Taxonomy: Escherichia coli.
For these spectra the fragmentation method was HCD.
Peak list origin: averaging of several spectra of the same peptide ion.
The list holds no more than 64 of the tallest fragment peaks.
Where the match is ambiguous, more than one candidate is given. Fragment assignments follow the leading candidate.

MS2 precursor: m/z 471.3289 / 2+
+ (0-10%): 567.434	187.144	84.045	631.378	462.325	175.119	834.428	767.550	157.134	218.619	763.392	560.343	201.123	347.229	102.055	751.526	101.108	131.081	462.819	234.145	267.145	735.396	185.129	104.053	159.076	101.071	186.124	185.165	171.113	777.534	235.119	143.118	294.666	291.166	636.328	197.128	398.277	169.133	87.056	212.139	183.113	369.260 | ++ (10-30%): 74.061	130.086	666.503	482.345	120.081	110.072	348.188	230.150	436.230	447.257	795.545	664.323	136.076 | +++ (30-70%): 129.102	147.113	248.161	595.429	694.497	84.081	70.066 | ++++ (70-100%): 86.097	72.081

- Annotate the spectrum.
  72.081  imm. V
74.061  imm. T
84.081  imm. K-NH3
86.097  imm. L/I
101.108  imm. K
129.102  y1-H2O
130.086  y1-NH3
147.113  y1
183.113  internal-VT-H2O
201.123  internal-VT
230.150  y2-H2O
248.161  y2
347.229  y3
369.260  b3
398.277  b7 2+
462.325  precursor-H2O 2+
462.819  precursor-NH3 2+
482.345  b4
567.434  a5
595.429  b5
666.503  a6
694.497  b6
767.550  a7
777.534  b7-H2O
795.545  b7

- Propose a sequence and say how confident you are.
  RIVILVTK
Conf.: 99%

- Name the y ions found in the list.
  y1, y2 and y3.